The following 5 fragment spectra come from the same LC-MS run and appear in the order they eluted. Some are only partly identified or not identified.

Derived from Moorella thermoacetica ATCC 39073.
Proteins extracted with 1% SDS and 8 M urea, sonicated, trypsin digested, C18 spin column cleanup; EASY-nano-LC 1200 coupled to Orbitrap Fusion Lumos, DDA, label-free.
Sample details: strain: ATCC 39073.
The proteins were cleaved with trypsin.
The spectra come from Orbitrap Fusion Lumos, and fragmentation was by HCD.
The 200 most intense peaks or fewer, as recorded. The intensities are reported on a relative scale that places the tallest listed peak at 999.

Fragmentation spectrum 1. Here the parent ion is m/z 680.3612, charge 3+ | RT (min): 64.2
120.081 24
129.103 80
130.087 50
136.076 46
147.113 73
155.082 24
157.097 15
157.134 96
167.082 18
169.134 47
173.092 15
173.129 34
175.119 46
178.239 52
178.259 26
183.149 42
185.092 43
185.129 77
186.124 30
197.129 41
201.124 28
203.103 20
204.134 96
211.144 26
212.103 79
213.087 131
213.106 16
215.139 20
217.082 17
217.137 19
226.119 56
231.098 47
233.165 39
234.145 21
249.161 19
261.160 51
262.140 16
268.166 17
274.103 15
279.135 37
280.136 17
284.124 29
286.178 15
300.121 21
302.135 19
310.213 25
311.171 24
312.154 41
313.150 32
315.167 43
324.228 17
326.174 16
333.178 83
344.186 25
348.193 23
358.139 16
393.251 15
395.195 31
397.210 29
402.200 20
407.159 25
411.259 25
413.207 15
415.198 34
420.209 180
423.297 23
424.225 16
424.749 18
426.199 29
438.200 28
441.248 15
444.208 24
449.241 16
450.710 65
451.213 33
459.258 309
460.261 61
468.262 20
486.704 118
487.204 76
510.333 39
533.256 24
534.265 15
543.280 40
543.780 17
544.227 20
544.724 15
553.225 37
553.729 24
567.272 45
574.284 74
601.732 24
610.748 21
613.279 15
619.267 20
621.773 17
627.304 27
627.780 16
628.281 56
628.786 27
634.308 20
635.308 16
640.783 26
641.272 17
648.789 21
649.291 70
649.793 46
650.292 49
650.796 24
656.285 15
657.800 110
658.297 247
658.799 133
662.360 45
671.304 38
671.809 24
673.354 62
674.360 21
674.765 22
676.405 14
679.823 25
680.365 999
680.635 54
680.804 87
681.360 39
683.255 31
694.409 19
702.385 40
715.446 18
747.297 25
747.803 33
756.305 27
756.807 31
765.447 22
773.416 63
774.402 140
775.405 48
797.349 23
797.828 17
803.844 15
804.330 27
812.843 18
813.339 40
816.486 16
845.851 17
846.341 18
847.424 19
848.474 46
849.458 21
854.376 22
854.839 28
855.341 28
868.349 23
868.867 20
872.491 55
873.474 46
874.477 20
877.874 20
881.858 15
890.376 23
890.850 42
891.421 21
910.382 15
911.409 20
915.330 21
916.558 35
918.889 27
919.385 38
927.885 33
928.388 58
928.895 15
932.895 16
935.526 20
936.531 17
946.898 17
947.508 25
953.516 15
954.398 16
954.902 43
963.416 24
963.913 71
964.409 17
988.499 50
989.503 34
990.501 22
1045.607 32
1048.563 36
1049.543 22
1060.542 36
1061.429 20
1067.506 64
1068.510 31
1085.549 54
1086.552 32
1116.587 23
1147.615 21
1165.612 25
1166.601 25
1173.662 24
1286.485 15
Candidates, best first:
#1 VPIISPSATSPDVTVDPQSK as its M+1 isotope 0.99
Molecular formula: C89H148N22O32 | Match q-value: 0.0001 | Precursor neutral mass: 2038.062 Da (M+1 peak)
Assigned peaks: 129.103 -> y1-H2O, 130.087 -> y1-NH3, 147.113 -> y1, 169.134 -> a2, 173.092 -> y3-NH3++, 197.129 -> b2, 234.145 -> y2, 279.135 -> y5-NH3++, 300.121 -> int SPD, 310.213 -> b3, 312.154 -> int PDV, 313.150 -> int PQS, 324.228 -> int PII, 411.259 -> int PIIS, 413.207 -> int PDVT, 423.297 -> b4, 441.248 -> y4-H2O, 444.208 -> int PSATS, 459.258 -> y4, 460.261 -> y4 M+1, 510.333 -> b5, 543.280 -> y10++, 543.780 -> y10++ M+1, 574.284 -> y5, 627.304 -> int PDVTVD, 673.354 -> y6, 674.360 -> y6 M+1, 676.405 -> b7-H2O, 694.409 -> b7, 765.447 -> b8, 774.402 -> y7, 775.405 -> y7 M+1, 873.474 -> y8, 874.477 -> y8 M+1, 935.526 -> b10-H2O, 936.531 -> b10-H2O M+1, 988.499 -> y9, 989.503 -> y9 M+1, 990.501 -> y9 M+2, 1085.549 -> y10, 1086.552 -> y10 M+1, 1165.612 -> b12

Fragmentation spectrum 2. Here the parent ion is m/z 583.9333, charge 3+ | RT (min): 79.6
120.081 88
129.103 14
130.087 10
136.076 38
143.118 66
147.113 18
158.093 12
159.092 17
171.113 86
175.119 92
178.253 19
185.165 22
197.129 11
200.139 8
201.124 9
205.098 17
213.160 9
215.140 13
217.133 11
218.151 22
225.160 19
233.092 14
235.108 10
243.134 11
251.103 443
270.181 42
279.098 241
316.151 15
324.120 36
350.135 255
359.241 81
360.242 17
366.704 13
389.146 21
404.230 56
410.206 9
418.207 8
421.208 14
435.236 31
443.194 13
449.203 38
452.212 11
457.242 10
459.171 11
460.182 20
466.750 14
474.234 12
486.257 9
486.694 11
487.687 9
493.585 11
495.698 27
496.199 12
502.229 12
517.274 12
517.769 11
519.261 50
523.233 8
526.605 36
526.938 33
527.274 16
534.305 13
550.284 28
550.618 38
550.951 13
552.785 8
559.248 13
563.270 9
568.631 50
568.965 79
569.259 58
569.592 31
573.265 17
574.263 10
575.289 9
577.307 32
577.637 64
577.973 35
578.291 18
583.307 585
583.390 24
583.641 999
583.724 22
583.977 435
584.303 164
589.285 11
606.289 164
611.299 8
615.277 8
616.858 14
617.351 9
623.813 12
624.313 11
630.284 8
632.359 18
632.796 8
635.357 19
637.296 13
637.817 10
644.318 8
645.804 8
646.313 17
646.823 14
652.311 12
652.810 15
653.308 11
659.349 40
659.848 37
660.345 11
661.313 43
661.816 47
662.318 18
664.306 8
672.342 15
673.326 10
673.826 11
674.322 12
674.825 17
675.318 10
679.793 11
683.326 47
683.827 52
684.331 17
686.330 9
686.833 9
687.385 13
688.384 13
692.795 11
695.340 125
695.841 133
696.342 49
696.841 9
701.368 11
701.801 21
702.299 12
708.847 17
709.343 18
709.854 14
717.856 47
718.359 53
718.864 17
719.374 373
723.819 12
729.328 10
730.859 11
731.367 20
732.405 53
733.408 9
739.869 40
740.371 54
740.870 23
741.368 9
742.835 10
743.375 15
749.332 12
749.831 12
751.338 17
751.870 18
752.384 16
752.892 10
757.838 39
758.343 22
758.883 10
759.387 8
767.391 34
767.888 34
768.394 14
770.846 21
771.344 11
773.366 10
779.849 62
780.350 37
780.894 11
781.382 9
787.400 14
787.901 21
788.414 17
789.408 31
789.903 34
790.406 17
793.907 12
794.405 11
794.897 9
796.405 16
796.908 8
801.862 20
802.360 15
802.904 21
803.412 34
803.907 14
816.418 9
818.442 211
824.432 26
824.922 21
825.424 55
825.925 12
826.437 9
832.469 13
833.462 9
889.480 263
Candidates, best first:
#1 FGVEVEMSTPTVPYR and a potassium ion in place of a proton (+37.956 Da), position not fixed by the fragments 0.30
Precursor neutral mass: 1748.778 Da
Assigned peaks: 120.081 -> immonium F, 136.076 -> immonium Y, 158.093 -> y1-NH3, 175.119 -> y1, 205.098 -> b2, 366.704 -> y6++, 418.207 -> y3-NH3, 435.236 -> y3, 517.274 -> y4-NH3, 534.305 -> y4, 635.357 -> y5, 723.819 -> y12++, 732.405 -> y6, 733.408 -> y6 M+1, 801.862 -> y14++, 802.360 -> y14++ M+1

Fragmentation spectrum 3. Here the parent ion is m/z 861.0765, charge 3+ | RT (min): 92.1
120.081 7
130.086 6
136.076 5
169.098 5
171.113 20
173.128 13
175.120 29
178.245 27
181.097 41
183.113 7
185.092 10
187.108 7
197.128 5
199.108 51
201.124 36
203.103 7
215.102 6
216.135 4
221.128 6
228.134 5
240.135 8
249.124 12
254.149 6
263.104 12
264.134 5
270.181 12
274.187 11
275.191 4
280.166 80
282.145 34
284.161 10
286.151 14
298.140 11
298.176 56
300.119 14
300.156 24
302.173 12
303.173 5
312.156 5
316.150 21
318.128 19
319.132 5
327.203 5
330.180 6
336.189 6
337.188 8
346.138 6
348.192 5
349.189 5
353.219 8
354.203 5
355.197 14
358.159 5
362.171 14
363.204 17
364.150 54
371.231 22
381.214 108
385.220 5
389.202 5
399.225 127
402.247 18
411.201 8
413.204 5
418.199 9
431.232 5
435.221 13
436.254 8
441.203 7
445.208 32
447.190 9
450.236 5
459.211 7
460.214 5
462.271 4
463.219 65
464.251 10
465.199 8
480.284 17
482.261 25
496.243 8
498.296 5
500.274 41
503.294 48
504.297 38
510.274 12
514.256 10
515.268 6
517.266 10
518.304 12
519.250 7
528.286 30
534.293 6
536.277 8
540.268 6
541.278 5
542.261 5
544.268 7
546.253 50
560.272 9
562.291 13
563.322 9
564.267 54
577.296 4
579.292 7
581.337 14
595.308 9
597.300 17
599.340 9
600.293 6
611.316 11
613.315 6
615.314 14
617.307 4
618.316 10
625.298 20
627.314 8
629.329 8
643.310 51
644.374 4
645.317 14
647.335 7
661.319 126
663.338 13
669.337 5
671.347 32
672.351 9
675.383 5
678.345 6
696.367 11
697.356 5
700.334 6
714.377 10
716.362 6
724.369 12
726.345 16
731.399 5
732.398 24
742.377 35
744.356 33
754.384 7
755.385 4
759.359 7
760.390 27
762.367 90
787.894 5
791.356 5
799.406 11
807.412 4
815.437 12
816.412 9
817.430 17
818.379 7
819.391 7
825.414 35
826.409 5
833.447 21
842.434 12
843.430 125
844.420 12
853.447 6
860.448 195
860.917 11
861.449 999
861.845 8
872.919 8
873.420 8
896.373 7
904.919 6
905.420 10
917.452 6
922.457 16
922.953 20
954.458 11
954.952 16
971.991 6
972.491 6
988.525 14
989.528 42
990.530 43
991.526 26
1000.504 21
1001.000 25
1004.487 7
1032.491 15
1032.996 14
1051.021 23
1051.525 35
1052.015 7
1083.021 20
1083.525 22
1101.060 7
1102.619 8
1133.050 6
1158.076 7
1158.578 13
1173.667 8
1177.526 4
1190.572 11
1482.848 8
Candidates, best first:
#1 TTDVTGVVNLPEGVEM(+15.99)VMPGDNIR and a sodium ion in place of a proton (+21.982 Da), position not fixed by the fragments 0.15
#2 TTDVTGVVNLPEGVEMVM(+15.99)PGDNIR with a sodium ion in place of a proton (+21.982 Da); the site is not settled 0.10
These differ only in where the modification sits.
Precursor neutral mass: 2580.208 Da
Assigned peaks for the leading candidate: 175.120 -> y1, 185.092 -> b2-H2O, 203.103 -> b2, 300.119 -> b3-H2O, 318.128 -> b3, 319.132 -> b3 M+1, 385.220 -> y3-NH3, 402.247 -> y3, 517.266 -> y4, 671.347 -> y6, 672.351 -> y6 M+1, 759.359 -> y14-CH4SO++, 791.356 -> y14++, 872.919 -> y16-CH4SO++, 873.420 -> y16-CH4SO++ M+1, 904.919 -> y16++, 905.420 -> y16++ M+1, 922.457 -> y17-CH4SO++, 922.953 -> y17-CH4SO++ M+1, 954.458 -> y17++, 954.952 -> y17++ M+1, 1000.504 -> y19-CH4SO++, 1001.000 -> y19-CH4SO++ M+1, 1032.491 -> y19++, 1032.996 -> y19++ M+1, 1051.021 -> y20-CH4SO++, 1051.525 -> y20-CH4SO++ M+1, 1083.021 -> y20++, 1083.525 -> y20++ M+1, 1177.526 -> y10

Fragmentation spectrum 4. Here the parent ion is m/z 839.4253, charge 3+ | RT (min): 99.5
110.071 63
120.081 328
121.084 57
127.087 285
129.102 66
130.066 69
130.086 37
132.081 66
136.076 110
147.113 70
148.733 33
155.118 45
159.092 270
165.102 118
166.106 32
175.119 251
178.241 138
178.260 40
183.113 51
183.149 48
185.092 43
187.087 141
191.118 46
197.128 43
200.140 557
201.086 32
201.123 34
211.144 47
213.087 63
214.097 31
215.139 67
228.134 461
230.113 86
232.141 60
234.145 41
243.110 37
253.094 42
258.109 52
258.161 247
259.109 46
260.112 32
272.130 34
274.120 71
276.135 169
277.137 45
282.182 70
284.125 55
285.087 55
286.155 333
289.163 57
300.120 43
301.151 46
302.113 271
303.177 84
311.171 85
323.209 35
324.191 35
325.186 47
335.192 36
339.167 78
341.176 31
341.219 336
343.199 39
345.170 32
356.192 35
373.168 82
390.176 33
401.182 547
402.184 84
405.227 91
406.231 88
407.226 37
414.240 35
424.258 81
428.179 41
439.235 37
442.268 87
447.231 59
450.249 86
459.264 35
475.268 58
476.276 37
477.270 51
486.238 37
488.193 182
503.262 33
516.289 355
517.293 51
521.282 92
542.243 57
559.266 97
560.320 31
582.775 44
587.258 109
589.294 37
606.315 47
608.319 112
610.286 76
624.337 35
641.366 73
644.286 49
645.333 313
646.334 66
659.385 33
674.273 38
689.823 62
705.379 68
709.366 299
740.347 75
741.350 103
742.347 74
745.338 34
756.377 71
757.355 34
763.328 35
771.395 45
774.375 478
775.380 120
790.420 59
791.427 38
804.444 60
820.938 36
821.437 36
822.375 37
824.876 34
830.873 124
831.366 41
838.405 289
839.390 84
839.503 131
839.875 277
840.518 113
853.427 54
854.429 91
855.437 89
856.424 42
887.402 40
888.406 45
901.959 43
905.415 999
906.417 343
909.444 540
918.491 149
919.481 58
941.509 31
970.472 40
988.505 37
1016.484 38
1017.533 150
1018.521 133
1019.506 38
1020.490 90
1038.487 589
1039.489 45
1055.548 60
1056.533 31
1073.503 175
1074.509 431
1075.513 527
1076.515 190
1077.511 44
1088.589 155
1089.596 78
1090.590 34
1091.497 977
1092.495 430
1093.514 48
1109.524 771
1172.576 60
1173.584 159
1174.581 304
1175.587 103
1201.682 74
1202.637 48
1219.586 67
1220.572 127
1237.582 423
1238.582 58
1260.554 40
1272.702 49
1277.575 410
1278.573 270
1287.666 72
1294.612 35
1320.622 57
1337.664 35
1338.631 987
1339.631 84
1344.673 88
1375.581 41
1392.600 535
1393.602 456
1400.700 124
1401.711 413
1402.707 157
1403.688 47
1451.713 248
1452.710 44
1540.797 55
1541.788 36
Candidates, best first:
#1 LPSDQ(+0.98)TAYVSVDALNHVVEAATSK 0.25
#2 LPSDQTAYVSVDALNHVVEAATSK as its M+1 isotope 0.15
The extra dalton could be deamidation or an isotope peak.
Precursor neutral mass: 2515.254 Da
Assigned peaks for the leading candidate: 110.071 -> immonium H, 129.102 -> y1-H2O, 130.086 -> y1-NH3, 136.076 -> immonium Y, 147.113 -> y1, 159.092 -> y3-H2O++, 183.149 -> a2, 211.144 -> b2, 234.145 -> y2, 335.192 -> y3, 459.264 -> y5-H2O, 477.270 -> y5, 542.243 -> b5, 606.315 -> y6, 705.379 -> y7, 804.444 -> y8, 901.959 -> y17++, 941.509 -> y9, 1020.490 -> b19++, 1055.548 -> y10, 1260.554 -> b12-NH3, 1277.575 -> b12, 1278.573 -> b12 M+1, 1337.664 -> y13-NH3, 1540.797 -> y15, 1541.788 -> y15 M+1

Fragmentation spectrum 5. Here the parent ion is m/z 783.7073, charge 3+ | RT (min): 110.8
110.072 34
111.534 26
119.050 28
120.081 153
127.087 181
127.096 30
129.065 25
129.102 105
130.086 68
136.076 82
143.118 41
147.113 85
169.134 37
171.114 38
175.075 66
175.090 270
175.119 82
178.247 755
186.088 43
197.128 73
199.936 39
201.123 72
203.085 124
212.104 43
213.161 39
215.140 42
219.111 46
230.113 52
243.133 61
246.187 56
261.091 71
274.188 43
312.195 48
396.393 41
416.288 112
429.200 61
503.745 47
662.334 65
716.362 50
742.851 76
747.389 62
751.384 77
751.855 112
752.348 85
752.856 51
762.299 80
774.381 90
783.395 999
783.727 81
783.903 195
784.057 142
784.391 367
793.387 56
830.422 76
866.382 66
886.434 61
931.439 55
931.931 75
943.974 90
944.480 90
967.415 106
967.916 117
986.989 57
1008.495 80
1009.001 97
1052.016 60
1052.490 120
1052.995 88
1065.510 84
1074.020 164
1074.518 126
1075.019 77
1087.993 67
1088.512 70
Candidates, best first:
#1 AMMEDIAILTGGTFLSEDLGVK and a calcium ion in place of two protons (+37.947 Da), position not fixed by the fragments 0.40
Precursor neutral mass: 2348.100 Da
Assigned peaks: 120.081 -> immonium F, 129.102 -> y1-H2O, 130.086 -> y1-NH3, 147.113 -> y1, 175.090 -> a2, 203.085 -> b2, 416.288 -> y4, 747.389 -> y7, 943.974 -> y18++, 944.480 -> y18++ M+1, 1008.495 -> y19++, 1009.001 -> y19++ M+1, 1065.510 -> y20-NH3++, 1074.020 -> y20++, 1074.518 -> y20++ M+1, 1075.019 -> y20++ M+2